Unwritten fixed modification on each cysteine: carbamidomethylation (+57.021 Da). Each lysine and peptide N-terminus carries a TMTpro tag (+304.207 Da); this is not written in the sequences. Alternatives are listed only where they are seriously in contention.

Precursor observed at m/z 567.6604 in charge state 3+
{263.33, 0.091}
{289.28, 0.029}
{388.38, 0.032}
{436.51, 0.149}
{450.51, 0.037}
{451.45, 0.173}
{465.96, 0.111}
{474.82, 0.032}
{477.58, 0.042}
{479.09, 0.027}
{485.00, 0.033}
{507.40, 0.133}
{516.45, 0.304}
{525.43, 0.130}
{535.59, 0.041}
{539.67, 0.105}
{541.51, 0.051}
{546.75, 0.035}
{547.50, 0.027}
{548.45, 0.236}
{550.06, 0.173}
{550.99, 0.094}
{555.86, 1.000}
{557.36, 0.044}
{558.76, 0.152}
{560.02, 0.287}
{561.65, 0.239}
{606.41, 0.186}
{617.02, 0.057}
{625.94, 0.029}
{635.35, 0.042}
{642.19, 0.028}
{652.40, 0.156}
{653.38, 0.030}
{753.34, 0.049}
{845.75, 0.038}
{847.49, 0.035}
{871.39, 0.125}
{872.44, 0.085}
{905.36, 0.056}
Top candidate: STLPGSTTSNK
Confidence: 99%
Other possibilities: none
Mods: only the fixed ones | Error: -0.5 ppm | Share of listed intensity explained: 44% | Cleavages seen: 5 of 10 | Protein match: Trinucleotide repeat-containing gene 6B protein (TNRC6B, Q9UPQ9) | Residues: 229-239 | Measured neutral mass: 1699.959 Da | Stretches of unproven order: S1-L3, P4-S6, S9-N10
Assignments: 516.45 (b8-H2O(2+)); 560.02 (b9-H2O(2+)); 561.65 (p-H2O(3+)); 548.45 (y8(2+)); 606.41 (b3); 451.45 (y1); 652.40 (y3); 525.43 (b8(2+)); 465.96 (b7-H2O(2+)); 617.02 (b10-H2O(2+)); 753.34 (y4); 635.35 (y3-NH3); 847.49 (b6); 474.82 (b7(2+)); 653.38 (y3 M+1); 625.94 (b10(2+))

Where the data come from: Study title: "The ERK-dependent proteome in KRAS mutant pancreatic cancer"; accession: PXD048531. The sample comes from Homo sapiens. Recorded for this sample: material: cultured cells; health: pancreatic ductal adenocarcinoma (KRAS mutant); extract: total peptides (global proteome); multiplexed conditions: SCH772984 1 uM vs vehicle (DMSO), 1 h and 24 h; fraction: 8. The peptides result from digestion with trypsin. These are CID spectra acquired on Orbitrap Fusion Lumos. Expect fragment mass errors of up to 0.5 m/z.